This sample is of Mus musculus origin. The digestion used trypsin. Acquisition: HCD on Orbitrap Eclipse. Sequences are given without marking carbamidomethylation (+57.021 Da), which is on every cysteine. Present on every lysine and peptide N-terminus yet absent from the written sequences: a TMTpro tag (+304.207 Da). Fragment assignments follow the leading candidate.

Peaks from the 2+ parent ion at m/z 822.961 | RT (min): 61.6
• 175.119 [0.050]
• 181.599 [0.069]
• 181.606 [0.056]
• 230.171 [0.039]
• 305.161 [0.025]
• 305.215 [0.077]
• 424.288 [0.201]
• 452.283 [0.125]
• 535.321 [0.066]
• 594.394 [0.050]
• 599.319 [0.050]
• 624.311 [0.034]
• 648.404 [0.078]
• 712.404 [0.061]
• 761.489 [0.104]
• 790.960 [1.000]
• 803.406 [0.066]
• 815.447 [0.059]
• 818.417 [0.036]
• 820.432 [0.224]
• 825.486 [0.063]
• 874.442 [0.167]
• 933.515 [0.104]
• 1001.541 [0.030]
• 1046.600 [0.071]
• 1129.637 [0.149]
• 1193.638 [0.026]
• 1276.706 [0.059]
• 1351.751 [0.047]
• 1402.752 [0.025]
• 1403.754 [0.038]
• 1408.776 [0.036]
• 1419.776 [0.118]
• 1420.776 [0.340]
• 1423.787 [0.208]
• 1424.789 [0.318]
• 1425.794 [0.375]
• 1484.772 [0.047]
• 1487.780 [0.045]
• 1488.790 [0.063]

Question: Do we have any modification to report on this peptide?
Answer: Yes; oxidation on M2.

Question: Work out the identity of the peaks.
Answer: 175.12 y1, 624.31 y6, 820.43 y8, 933.52 y9, 1046.60 y10, 1193.64 y11, 452.28 b1, 599.32 b2, 712.40 b3, 825.49 b4, 305.16 y2-NH3, 803.41 y8-NH3, 1129.64 y11-CH4SO, 535.32 b2-CH4SO, 648.40 b3-CH4SO, 761.49 b4-CH4SO, 424.29 a1, 790.96 precursor-CH4SO^2+, 305.22 intact tag

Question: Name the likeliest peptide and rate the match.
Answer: FM(ox)ILPVGASSFR
Reliability: 99%

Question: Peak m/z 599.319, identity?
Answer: The ion at m/z 599.319 is b2, corresponding to the first 2 residues (FM), charge 1+.

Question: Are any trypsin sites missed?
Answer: Missed cleavages: none.

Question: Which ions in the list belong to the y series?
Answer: y1, y6, y8, y9, y10 and y11.

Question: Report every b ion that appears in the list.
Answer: b1, b2, b3 and b4.